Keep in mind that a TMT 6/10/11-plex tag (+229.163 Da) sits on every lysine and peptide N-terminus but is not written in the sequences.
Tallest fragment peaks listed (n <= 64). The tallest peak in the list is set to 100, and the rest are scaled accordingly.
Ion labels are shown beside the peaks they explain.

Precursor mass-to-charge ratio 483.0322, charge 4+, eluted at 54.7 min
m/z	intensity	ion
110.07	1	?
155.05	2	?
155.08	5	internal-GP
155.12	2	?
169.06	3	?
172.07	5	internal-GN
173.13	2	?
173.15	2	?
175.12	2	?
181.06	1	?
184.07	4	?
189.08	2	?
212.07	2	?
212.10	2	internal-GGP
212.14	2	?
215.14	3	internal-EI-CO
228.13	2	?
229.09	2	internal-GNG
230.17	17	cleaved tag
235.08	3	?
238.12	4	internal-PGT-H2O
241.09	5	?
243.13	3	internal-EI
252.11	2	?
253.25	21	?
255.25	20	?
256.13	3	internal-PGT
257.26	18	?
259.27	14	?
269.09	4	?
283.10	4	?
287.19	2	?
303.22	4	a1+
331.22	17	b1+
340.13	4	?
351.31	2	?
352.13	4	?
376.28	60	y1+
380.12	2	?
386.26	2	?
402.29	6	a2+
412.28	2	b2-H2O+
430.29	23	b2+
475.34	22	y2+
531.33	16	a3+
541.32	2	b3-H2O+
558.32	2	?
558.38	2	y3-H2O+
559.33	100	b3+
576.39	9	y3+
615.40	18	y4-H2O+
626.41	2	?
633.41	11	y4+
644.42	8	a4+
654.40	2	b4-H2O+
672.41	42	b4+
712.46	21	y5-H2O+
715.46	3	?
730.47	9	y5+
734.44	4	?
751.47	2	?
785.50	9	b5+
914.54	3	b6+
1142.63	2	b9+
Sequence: TVEILEGNGGPGTVK - 99%
Chemical formula: C79[13C]8H147N19[15N]2O27 | Error: +0.7 ppm | Explained intensity: 75% | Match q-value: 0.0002 | Organism: Pisum sativum | Measured neutral mass: 1928.100 Da | Residues whose order the peaks leave open: G7-G9

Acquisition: The biological source of the sample is Lathyrus oleraceus subsp. oleraceus. Recorded for this sample: material: seed protein isolate. Cleavage enzyme: trypsin. Source instrument: Q Exactive.